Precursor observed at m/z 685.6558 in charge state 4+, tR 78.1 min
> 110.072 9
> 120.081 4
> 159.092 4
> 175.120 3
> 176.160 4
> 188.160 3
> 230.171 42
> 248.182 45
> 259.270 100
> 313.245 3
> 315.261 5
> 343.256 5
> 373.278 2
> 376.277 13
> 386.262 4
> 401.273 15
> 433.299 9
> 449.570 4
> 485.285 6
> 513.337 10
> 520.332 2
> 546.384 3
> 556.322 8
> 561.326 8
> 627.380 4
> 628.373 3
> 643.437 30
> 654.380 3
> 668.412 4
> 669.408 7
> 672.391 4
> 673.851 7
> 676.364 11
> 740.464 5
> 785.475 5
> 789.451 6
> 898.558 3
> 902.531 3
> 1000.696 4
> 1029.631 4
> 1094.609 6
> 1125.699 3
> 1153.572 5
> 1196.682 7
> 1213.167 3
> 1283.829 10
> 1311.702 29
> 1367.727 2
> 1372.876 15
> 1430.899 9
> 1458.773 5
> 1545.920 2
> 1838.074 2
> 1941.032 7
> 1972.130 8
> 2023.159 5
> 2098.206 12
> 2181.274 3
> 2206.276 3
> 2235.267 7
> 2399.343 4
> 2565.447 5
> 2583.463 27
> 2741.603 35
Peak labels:
imm(F): 120.081
y1: 175.120
tag ion: 230.171
y5: 485.285
y6: 556.322
y7: 669.408
b5: 676.364
b6: 789.451
b7: 902.531
y15: 1367.727
b9: 1372.876
y17: 1838.074
b16: 1972.130
Ranking:
  (+229.16)-FGAGNILLK(+229.16)PASEGTGVIAGGPVR: fairly confident, 90%
Modifications: a TMT 6/10/11-plex tag on the N-terminus and a TMT 6/10/11-plex tag on K9 | Calculated monoisotopic mass: 2738.5849 Da | Source protein: Small ribosomal subunit protein uS5 (rpsE, P21467) | Location: 89-112 | Taxon: Bacillus subtilis | Neutral mass: 2738.594 Da | Order not fixed by the main ion series: F1-N5, L8-K9, P10-G16, G20-V23

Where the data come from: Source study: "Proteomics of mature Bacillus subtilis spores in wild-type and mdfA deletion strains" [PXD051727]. This one is from Bacillus subtilis PY79. Recorded for this sample: strain: PY79; material: mature spores; extract: high pH reversed-phase peptide fraction; fraction: 8. Proteins were subjected to digestion with trypsin. The instrument used was Orbitrap Fusion.